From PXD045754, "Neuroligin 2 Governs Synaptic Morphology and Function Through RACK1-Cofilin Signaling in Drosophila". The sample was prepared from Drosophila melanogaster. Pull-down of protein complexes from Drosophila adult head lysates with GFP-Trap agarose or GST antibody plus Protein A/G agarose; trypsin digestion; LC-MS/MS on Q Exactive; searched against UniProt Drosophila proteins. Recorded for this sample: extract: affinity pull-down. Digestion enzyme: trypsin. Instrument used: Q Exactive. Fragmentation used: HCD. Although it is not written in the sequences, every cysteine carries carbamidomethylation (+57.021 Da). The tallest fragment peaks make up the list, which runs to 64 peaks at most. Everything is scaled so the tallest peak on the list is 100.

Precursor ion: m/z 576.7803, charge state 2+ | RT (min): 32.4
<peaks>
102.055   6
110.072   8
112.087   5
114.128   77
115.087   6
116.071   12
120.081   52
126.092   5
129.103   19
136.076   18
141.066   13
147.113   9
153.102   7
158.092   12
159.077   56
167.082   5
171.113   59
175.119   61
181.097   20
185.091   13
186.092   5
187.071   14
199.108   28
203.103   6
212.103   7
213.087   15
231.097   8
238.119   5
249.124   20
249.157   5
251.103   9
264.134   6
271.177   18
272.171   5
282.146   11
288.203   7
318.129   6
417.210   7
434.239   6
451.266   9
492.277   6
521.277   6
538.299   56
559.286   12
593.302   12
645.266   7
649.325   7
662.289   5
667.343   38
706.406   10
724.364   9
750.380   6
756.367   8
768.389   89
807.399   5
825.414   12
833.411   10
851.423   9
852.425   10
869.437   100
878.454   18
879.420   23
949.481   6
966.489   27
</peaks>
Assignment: DAPTTESYLR [0.99]
Modifications: none
Molecular formula: C49H77N13O19
Monoisotopic mass: 1151.5459 Da
Precursor mass error: +0.2 ppm
Explained intensity: 63%
Backbone bonds with an ion: 8 of 9
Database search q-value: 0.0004
Order not shown by the fragments: D1-A2
Ion assignments:
102.055 → imm E
112.087 → imm R-NH3
136.076 → imm Y
158.092 → y1-NH3
159.077 → a2
171.113 → int PT-CO
175.119 → y1
181.097 → int PT-H2O
185.091 → int TT-H2O
187.071 → b2
199.108 → int PT
203.103 → int TT
213.087 → int TE-H2O
231.097 → int TE
251.103 → int SY
271.177 → y2-NH3
288.203 → y2
318.129 → int TES
434.239 → y3-NH3
451.266 → y3
521.277 → y4-NH3
538.299 → y4
649.325 → y5-H2O
667.343 → y5
750.380 → y6-H2O
768.389 → y6
851.423 → y7-H2O
852.425 → y7-H2O M+1
869.437 → y7
966.489 → y8